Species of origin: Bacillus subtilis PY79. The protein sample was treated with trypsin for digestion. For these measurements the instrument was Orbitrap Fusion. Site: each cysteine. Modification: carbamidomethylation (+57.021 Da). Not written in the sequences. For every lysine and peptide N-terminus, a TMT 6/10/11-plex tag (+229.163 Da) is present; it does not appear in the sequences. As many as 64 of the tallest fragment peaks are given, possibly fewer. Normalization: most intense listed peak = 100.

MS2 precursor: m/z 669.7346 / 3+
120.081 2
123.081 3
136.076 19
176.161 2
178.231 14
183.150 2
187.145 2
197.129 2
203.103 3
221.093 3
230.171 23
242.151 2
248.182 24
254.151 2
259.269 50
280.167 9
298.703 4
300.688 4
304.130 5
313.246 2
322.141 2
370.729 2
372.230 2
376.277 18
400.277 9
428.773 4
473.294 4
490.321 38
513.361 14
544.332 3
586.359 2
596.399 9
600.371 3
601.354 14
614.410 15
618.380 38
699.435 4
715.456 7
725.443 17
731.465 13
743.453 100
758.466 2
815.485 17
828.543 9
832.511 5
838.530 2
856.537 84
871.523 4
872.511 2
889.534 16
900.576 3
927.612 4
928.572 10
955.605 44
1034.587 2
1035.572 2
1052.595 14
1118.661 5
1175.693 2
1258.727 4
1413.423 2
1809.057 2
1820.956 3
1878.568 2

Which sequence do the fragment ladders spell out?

The precursor ion (m/z 669.7346, charge 3+) has a neutral mass of 2006.182 Da.

With water plus a proton (19.018) as the starting point, the y ladder from the C-terminus reads:
y1 376.277: +357.259 = K(+229.16)
y2 490.321: +114.044 = N
y3 618.380: +128.059 = Q
y4 731.465: +113.085 = L/I
y5 832.511: +101.046 = T
y6 889.534: +57.023 = G
y7 1052.595: +163.061 = Y
Final y -> MH+: 954.59 = a gap, not read here

b fragments, read from the N-terminus, starting with one proton (1.007):
b2 400.277: +399.270 = a gap that fits A + V, or G + L/I, after taking off the terminal +229.16 (order open)
b3 513.361: +113.084 = L/I
b4 614.410: +101.049 = T
b5 743.453: +129.043 = E
b6 856.537: +113.084 = L/I
b7 955.605: +99.068 = V
b8 1118.661: +163.056 = Y
b9 1175.693: +57.032 = G

The steps fix [399.270 Da]LTELVYGTLQNK, where a mass stands for residues that they leave open. L = Leu or Ile.

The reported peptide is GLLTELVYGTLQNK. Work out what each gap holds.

399.270 Da is [TMT6plex]-GL, whose residues add up to 399.268.
Peptide mass: 2006.182 Da (calculated).

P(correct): 0.99
Fragment matches: 743.453 is b5; 856.537 is b6; 955.605 is b7; 490.321 is y2; 618.380 is y3; 230.171 is cleaved tag; 136.076 is immonium Y; 376.277 is y1; 815.485 is y5-17; 725.443 is b5-18; 889.534 is y6; 614.410 is b4; 513.361 is b3; 601.354 is y3-17; 1052.595 is y7; 731.465 is y4; 828.543 is a6; 596.399 is b4-18; 400.277 is b2; 715.456 is a5; 304.130 is internal YGT-18; 832.511 is y5; 1118.661 is b8; 473.294 is y2-17; 927.612 is a7; 1258.727 is b10-18; 871.523 is y6-18; 221.093 is internal YG; 600.371 is y3-18; 872.511 is y6-17; 1035.572 is y7-17; 322.141 is internal YGT; 242.151 is internal LQ; 1175.693 is b9; 1034.587 is y7-18; 838.530 is b6-18